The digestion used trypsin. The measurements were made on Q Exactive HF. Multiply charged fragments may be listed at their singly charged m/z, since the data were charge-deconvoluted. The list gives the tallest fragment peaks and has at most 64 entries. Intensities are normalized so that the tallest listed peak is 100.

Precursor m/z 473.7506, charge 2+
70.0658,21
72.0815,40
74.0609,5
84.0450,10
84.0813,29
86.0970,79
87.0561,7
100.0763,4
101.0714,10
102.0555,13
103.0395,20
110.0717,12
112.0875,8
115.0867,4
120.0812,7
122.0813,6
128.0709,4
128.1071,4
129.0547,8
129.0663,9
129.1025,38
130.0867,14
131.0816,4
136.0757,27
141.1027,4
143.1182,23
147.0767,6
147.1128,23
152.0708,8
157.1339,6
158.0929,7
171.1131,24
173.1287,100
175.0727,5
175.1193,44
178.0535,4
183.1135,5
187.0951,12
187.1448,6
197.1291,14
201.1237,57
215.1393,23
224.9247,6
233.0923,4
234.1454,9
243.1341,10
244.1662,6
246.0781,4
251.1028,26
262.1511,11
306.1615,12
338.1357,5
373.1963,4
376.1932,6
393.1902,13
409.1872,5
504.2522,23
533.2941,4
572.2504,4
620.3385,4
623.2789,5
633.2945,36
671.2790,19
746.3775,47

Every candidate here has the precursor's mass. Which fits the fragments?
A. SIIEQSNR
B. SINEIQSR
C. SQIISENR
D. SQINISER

Chosen: A (SIIEQSNR).

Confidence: 0.99
Identified fragments:
ion	m/z
y1+	175.1193
y3+	376.1932
y4+	504.2522
y5+	633.2945
y6+	746.3775
b2+	201.1237
y1-NH3+	158.0929
b2-H2O+	183.1135
a2+	173.1287
E-H2O immonium	84.0450
L/I immonium	86.0970
N immonium	87.0561
Q immonium	101.0714
E immonium	102.0555
R-NH3 immonium	112.0875